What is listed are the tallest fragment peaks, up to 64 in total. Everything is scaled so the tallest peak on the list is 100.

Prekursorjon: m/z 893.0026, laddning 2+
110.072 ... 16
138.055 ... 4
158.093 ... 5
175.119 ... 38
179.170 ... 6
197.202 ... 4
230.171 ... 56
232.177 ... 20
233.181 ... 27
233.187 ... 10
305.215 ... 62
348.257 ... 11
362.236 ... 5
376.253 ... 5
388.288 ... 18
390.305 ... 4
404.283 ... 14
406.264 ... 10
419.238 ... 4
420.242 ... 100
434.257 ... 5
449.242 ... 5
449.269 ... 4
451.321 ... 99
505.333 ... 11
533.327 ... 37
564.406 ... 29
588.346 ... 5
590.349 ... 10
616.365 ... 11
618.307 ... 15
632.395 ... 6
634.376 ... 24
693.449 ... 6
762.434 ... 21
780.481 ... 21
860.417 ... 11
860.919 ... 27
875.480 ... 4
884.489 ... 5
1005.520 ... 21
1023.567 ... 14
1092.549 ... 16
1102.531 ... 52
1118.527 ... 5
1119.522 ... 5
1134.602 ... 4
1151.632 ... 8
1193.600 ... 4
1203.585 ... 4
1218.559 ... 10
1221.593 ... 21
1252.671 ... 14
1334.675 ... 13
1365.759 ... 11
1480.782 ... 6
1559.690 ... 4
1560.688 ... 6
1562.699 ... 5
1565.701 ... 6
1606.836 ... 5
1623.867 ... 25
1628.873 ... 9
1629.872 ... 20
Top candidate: [TMTpro]-DITQENSELK[TMTpro]
Assignment confidence: 99%
Other possibilities: none in contention
Error: +5.2 ppm; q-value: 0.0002; From protein: Transmembrane anterior posterior transformation protein 1 (Tapt1, Q4VBD2); Protein positions: 533-542; Observed mass: 1783.991 Da
Annotation:
| m/z | ion |
|---|---|
| 305.215 | cleaved tag |
| 420.242 | b1 |
| 451.321 | y1 |
| 505.333 | a2 |
| 533.327 | b2 |
| 564.406 | y2 |
| 616.365 | b3-H2O |
| 634.376 | b3 |
| 693.449 | y3 |
| 762.434 | b4 |
| 780.481 | y4 |
| 884.489 | prec-NH3++ |
| 1005.520 | b6 |
| 1023.567 | y6 |
| 1092.549 | b7 |
| 1134.602 | y7-NH3 |
| 1151.632 | y7 |
| 1193.600 | a8 |
| 1203.585 | b8-H2O |
| 1221.593 | b8 |
| 1252.671 | y8 |
| 1334.675 | b9 |
| 1365.759 | y9 |

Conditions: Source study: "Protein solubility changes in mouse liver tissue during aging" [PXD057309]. The sample is from Mus musculus. Sample details: run type: fraction series; material: liver; fraction: 22. The protease used was trypsin. Note that the data were acquired on Orbitrap Exploris 480 with HCD fragmentation.